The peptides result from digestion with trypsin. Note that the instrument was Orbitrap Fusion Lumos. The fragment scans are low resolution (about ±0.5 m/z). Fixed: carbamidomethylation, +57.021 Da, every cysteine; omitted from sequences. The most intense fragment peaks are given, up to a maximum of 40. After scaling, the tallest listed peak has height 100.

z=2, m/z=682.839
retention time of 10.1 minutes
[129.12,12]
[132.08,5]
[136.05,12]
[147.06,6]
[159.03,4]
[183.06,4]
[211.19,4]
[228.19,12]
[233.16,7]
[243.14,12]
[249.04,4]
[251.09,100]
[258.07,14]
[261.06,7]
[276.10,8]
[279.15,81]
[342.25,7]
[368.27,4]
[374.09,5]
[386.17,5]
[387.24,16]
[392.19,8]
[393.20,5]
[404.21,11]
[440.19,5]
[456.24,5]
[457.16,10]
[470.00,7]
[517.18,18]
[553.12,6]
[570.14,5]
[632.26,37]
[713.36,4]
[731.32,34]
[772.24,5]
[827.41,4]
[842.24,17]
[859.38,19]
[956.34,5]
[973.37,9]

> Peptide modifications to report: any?
None to report.

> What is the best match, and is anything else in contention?
DYLNQVDLQEK [99%]

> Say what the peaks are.
y1-H2O+ = 129.12, imm. Y = 136.05, y1+ = 147.06, a2+ = 251.09, y2-H2O+ = 258.07, b2-H2O+ = 261.06, y2+ = 276.10, b2+ = 279.15, b3-H2O+ = 374.09, y3-H2O+ = 386.17, b3+ = 392.19, y3+ = 404.21, y4+ = 517.18, y5+ = 632.26, y6-H2O+ = 713.36, y6+ = 731.32, y7+ = 859.38, y8-NH3+ = 956.34, y8+ = 973.37